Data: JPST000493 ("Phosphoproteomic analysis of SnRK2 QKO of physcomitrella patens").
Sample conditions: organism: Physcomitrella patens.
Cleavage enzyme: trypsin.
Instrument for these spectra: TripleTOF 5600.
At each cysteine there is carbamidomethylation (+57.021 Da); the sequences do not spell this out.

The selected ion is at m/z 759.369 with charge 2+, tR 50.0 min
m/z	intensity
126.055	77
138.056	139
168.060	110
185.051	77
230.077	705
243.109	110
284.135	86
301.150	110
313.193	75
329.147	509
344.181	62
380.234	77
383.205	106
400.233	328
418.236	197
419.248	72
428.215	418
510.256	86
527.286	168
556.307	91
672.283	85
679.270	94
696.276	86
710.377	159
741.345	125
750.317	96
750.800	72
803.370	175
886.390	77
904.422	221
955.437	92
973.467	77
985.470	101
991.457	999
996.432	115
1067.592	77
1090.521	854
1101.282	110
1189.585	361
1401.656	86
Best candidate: DNVVVSTSCSLLHS
Posterior probability: 0.99
Runners-up: none close
Intensity explained: 63%; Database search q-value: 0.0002; Neutral mass: 1516.723 Da; Cleavage: one end was not made by the enzyme; Stretches of unproven order: D1-N2, S8-C9, S10-L12, H13-S14
Marked peaks: 230.077 [b2], 243.109 [y2], 301.150 [a3], 329.147 [b3], 428.215 [b4], 510.256 [b5-NH3], 527.286 [b5], 556.307 [y5], 803.370 [y7], 904.422 [y8], 991.457 [y9], 1090.521 [y10], 1189.585 [y11]